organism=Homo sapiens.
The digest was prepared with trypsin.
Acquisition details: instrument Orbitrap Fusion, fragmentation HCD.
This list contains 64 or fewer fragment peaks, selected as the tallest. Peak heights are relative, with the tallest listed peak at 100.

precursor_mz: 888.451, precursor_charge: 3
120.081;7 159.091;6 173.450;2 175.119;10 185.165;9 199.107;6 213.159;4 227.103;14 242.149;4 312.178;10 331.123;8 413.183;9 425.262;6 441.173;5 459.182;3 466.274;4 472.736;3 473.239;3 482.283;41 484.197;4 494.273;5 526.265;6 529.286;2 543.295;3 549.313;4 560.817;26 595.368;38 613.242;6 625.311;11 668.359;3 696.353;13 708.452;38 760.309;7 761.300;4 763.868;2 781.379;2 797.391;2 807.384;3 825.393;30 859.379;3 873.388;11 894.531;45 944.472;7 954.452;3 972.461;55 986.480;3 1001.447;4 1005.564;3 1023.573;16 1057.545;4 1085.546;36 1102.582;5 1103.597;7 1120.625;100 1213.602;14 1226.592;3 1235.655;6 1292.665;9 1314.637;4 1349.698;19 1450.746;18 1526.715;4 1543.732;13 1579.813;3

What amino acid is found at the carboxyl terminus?
R = arginine.

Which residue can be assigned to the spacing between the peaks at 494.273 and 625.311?
Spacing 131.038 -> methionine (M), residue mass 131.040.

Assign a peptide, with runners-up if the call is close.
LVGSHMAEFLQTGGDPEWLLGLHR (99%)

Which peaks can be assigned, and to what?
y1 175.119, y2 312.178, y3 425.262, y4 482.283, y5 595.368, y6 708.452, y7 894.531, y8 1023.573, y9 1120.625, y9(2+) 560.817, y10 1235.655, y11 1292.665, y12 1349.698, y13 1450.746, b2 213.159, b5 494.273, b6 625.311, b7 696.353, b8 825.393, b9 972.461, b10 1085.546, b11 1213.602, b15 1543.732, y8-H2O 1005.564, y9-NH3 1103.597, b8-H2O 807.384, b9-H2O 954.452, a2 185.165, a5 466.274, a7 668.359, a9 944.472, a10 1057.545, int(PE-CO) 199.107, int(PE) 227.103, int(LQ) 242.149, int(TGGD) 331.123, int(PEW) 413.183, int(PEWL) 526.265, imm(F) 120.081, imm(W) 159.091

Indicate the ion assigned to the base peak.
Assignment for m/z 1120.625: y9, i.e. the last 9 residues (PEWLLGLHR), charge 1+.

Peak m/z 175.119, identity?
m/z 175.119 is assigned as y1, that is, the last residue (R), charge 1+.